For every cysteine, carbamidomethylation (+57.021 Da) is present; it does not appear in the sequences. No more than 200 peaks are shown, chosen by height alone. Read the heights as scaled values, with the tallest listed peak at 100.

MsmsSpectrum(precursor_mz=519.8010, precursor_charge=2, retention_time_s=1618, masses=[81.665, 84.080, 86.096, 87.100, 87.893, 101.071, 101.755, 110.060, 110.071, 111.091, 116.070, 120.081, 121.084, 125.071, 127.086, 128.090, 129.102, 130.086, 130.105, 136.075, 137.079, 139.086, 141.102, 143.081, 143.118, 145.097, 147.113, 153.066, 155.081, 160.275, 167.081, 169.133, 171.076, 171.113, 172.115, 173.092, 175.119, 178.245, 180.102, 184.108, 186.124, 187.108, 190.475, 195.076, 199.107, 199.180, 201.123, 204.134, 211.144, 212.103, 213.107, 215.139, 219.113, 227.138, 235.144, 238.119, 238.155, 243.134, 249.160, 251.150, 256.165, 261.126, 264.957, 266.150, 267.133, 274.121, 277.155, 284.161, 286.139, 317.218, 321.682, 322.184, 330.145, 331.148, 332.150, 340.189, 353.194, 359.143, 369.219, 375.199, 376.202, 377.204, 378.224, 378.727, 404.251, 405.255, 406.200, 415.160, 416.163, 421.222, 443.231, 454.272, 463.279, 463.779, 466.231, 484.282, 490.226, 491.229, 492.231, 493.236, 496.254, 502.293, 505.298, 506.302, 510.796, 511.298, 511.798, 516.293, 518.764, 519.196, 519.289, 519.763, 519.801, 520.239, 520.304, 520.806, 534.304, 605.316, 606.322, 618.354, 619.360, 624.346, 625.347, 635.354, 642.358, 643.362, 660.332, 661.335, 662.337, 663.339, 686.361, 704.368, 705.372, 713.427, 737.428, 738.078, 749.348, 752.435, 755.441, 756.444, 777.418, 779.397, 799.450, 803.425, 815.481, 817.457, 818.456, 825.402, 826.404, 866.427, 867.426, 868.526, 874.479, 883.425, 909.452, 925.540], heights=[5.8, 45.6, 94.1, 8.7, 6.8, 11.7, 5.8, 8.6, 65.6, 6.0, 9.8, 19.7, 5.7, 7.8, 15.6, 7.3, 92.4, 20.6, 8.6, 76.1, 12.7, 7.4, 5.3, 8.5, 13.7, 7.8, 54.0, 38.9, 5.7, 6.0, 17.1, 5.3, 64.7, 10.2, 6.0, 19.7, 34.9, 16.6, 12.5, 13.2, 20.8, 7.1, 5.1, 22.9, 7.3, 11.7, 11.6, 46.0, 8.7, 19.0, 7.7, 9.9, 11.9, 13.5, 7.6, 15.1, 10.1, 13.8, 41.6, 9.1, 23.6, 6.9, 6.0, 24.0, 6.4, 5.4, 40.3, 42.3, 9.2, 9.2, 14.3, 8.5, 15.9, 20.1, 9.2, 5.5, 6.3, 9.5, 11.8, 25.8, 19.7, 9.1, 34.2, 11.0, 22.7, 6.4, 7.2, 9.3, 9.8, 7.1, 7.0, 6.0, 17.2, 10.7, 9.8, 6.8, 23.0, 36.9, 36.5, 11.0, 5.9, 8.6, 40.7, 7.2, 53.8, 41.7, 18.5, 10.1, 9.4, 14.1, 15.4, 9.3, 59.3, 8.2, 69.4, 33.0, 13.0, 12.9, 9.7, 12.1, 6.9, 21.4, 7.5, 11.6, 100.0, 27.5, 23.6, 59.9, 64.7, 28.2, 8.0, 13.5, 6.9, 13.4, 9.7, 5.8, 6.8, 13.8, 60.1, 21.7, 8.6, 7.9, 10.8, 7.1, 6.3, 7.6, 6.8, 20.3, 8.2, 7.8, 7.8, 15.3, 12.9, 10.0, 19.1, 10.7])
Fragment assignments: {"147.113": "y1", "204.134": "y2", "317.218": "y3", "404.251": "y4", "505.298": "y5", "642.358": "y6", "321.682": "y6 2+", "755.441": "y7", "378.224": "y7 2+", "868.526": "y8", "925.540": "y9", "463.279": "y9 2+", "171.076": "b2", "284.161": "b3", "534.304": "b5", "635.354": "b6", "129.102": "y1-H2O", "130.086": "y1-NH3", "186.124": "y2-H2O", "187.108": "y2-NH3", "624.346": "y6-H2O", "737.428": "y7-H2O", "369.219": "y7-H2O 2+", "454.272": "y9-H2O 2+", "153.066": "b2-H2O", "266.150": "b3-H2O", "516.293": "b5-H2O", "704.368": "b7-H2O", "817.457": "b8-H2O", "874.479": "b9-H2O", "143.081": "a2", "256.165": "a3", "510.796": "precursor-H2O 2+", "519.801": "precursor 2+", "143.118": "int GI-CO", "171.113": "int GI", "201.123": "int SI", "251.150": "int IH", "84.080": "K-NH3 immonium", "86.096": "L/I immonium", "110.071": "H immonium", "87.100": "L/I immonium isotope", "130.105": "y1-H2O isotope", "322.184": "y6 2+ isotope", "378.727": "y7 2+ isotope", "405.255": "y4 isotope", "463.779": "y9 2+ isotope", "506.302": "y5 isotope", "511.298": "precursor-H2O 2+ isotope", "511.798": "precursor-H2O 2+ 2nd isotope", "520.304": "precursor 2+ isotope", "520.806": "precursor 2+ 2nd isotope", "625.347": "y6-H2O isotope", "643.362": "y6 isotope", "705.372": "b7-H2O isotope", "756.444": "y7 isotope", "818.456": "b8-H2O isotope"}
Possible identities:
1) [Acetyl]-AGIIHTSIGK 0.90
Monoisotopic mass: 1037.5869 Da
Protein: Large ribosomal subunit protein uL1 (rplA, A0A0H5B650)
Protein positions: 168-177
Protein's organism: Prevotella intermedia
Neutral mass: 1037.587 Da
Stretches of unproven order: none

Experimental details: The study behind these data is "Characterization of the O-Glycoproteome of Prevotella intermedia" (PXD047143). Taxonomy: Prevotella intermedia ATCC 25611 = DSM 20706. Experimental condition: strain: ATCC 25611. Digest: trypsin. Instrument used: Orbitrap Fusion Lumos. Fragmentation used: HCD.